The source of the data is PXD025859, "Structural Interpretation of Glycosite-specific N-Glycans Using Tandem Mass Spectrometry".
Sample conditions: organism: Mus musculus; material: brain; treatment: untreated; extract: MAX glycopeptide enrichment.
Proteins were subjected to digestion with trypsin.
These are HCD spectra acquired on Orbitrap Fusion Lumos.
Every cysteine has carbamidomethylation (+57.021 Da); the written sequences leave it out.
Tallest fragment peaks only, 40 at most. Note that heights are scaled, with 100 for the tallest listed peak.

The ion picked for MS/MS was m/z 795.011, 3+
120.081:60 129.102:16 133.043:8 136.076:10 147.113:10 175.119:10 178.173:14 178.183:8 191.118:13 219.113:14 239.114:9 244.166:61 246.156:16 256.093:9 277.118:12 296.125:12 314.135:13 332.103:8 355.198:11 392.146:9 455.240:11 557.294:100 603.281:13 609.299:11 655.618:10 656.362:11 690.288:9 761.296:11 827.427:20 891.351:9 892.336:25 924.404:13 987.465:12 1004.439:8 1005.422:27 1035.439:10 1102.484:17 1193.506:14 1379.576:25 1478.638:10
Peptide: DSAQ[Deamidated]KDDMIFEDCGNVPSEPK [90%]
Chemical formula: C98H151N25O40S2 | Cleavages seen: 10 of 20 | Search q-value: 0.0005 | Protein: Sodium/potassium-transporting ATPase subunit beta-1 (Atp1b1, P14094) | Observed mass: 2382.011 Da | Order not shown by the fragments: D1-D7, F10-E11, G14-N15, P17-E19
Fragment ions: 147.113 (y1) | 244.166 (y2) | 557.294 (y5) | 656.362 (y6) | 827.427 (y8) | 987.465 (y9) | 1102.484 (y10) | 761.296 (b7) | 892.336 (b8) | 1005.422 (b9) | 129.102 (y1-H2O) | 355.198 (y3-H2O) | 256.093 (b3-H2O) | 277.118 (internal-FE) | 296.125 (internal-PSE-H2O) | 314.135 (internal-PSE) | 332.103 (internal-CGN) | 392.146 (internal-FED) | 120.081 (imm(F)) | 133.043 (imm(C(cam)))